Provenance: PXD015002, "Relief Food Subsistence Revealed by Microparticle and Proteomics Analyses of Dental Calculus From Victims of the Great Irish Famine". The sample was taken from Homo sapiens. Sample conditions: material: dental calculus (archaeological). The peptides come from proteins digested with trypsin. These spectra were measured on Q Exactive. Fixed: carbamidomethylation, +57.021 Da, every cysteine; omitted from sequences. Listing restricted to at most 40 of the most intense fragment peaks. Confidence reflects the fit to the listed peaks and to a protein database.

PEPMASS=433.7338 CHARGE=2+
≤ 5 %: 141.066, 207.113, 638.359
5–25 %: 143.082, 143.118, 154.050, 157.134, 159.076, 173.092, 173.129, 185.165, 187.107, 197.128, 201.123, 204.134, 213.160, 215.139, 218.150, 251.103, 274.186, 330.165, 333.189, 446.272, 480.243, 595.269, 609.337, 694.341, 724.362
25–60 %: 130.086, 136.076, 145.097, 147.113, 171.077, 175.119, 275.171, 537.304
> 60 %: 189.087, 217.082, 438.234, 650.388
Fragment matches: y1-NH3 (130.09); Imm-Y (136.08); y1 (147.11); int. LV-CO (185.17); a2 (189.09); y2-NH3 (201.12); int. LV (213.16); b2 (217.08); y2 (218.15); y3 (275.17); b3 (330.17); y4 (438.23); y5 (537.30); y6 (650.39)
What it could be: {"SELVYGAK": "secure"}
Modified residues: none | Calculated mass: 865.4545 Da | Error: -1.7 ppm | Matched intensity: 62%